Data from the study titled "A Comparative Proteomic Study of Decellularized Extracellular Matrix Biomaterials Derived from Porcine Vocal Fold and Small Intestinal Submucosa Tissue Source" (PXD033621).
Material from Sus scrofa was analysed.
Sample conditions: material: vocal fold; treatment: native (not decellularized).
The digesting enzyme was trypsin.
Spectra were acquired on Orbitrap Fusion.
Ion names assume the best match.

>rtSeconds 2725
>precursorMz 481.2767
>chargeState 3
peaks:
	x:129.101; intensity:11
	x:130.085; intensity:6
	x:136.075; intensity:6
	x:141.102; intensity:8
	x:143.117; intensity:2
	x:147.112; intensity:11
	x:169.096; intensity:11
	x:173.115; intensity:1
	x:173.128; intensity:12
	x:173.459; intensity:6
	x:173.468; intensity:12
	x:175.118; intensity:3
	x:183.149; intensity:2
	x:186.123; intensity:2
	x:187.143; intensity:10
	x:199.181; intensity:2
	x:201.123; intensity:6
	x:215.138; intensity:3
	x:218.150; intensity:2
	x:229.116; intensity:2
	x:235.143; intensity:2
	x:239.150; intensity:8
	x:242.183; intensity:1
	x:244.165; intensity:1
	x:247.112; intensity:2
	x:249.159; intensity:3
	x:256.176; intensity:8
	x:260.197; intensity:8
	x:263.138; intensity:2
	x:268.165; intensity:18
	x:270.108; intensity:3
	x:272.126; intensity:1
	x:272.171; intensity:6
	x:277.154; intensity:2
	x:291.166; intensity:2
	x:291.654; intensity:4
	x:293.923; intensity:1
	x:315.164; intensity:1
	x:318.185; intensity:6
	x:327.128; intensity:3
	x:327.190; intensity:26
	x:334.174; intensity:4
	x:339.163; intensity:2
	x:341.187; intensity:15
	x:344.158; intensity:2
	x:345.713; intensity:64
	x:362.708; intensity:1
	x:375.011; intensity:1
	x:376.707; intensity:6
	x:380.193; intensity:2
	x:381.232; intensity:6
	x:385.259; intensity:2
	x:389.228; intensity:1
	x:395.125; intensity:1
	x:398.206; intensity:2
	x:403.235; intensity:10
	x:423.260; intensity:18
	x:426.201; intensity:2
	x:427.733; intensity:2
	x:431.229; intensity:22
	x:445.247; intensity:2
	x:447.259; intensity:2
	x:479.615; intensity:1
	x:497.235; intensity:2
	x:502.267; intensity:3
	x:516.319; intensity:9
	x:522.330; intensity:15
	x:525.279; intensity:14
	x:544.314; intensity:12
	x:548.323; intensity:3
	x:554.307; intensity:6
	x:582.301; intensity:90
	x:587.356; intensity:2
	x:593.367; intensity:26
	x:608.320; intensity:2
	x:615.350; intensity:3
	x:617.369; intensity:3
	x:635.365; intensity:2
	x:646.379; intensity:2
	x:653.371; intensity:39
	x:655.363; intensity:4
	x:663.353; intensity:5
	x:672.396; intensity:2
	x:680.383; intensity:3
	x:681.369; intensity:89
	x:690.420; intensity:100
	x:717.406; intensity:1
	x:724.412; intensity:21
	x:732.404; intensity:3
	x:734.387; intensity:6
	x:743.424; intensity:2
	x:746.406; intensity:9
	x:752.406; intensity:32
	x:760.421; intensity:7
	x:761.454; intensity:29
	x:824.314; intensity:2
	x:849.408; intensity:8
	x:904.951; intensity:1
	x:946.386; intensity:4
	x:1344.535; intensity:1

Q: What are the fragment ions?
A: 147.112 = y1+ +K, 260.197 = y2+ +L, 423.260 = y3+ +Y, 522.330 = y4+ +V, 593.367 = y5+ +A, 690.420 = y6+ +P, 345.713 = y6++, 761.454 = y7+ +A, 381.232 = y7++, 256.176 = b2+ +VR, 525.279 = b5+ +PGD, 582.301 = b6+ +G, 291.654 = b6++, 681.369 = b7+ +V, 341.187 = b7++, 752.406 = b8+ +A, 376.707 = b8++, 129.101 = y1-H2O+, 130.085 = y1-NH3+, 239.150 = b2-NH3+, 663.353 = b7-H2O+, 554.307 = a6+, 653.371 = a7+, 724.412 = a8+, 141.102 = internal AP-CO, 169.096 = internal AP, 235.143 = internal VY-CO, 249.159 = internal YL-CO, 263.138 = internal VY, 268.165 = internal VAP, 270.108 = internal PGD, 272.126 = internal DGV, 277.154 = internal YL, 327.128 = internal PGDG, 334.174 = internal AVY, 426.201 = internal PGDGV, 431.229 = internal PAVY, 447.259 = internal AVYL, 497.235 = internal PGDGVA, 544.314 = internal PAVYL, 136.075 = imm(Y)

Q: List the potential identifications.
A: VRPGDGVAPAVYLK
Certainty: confident

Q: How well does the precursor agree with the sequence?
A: m/z (calc) = 481.2769; error = -0.4 ppm.

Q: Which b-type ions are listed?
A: b2, b5, b6, b7 and b8.

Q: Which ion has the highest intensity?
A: The m/z 690.420 peak is y6+, meaning the last 6 residues (PAVYLK), charge 1+.